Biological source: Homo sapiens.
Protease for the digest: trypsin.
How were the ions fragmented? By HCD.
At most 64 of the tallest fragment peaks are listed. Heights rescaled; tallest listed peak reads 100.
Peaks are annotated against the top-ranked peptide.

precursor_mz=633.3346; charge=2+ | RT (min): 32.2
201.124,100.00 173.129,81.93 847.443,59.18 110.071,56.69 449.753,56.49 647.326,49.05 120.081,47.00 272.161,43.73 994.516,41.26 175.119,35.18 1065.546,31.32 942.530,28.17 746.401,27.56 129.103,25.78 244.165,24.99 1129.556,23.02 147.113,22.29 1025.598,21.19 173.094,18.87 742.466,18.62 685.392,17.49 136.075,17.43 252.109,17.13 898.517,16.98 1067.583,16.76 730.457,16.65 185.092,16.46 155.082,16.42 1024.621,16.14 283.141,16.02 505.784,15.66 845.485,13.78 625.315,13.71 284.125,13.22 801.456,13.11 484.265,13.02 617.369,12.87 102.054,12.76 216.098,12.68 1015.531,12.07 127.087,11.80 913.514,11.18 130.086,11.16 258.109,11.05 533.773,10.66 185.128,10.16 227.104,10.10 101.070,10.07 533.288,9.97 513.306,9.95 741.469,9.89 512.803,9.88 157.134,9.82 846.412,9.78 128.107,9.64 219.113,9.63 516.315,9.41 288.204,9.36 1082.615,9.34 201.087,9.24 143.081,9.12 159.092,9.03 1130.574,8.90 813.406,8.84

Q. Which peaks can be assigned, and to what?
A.
m/z 110.071: H immonium
m/z 120.081: F immonium
m/z 136.075: Y immonium
m/z 155.082: int(AT-H2O)
m/z 157.134: int(LA-CO)
m/z 173.094: int(AT)
m/z 173.129: a2
m/z 175.119: y1
m/z 185.128: int(LA)
m/z 201.124: b2
m/z 219.113: int(AF)
m/z 244.165: a3
m/z 272.161: b3
m/z 484.265: y4
m/z 647.326: y5
m/z 746.401: y6
m/z 847.443: y7
m/z 994.516: y8
m/z 1065.546: y9

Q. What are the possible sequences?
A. SLAFTVYATHR, 99%

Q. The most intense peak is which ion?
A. m/z 201.124 is assigned as b2, that is, the first 2 residues (SL), charge 1+.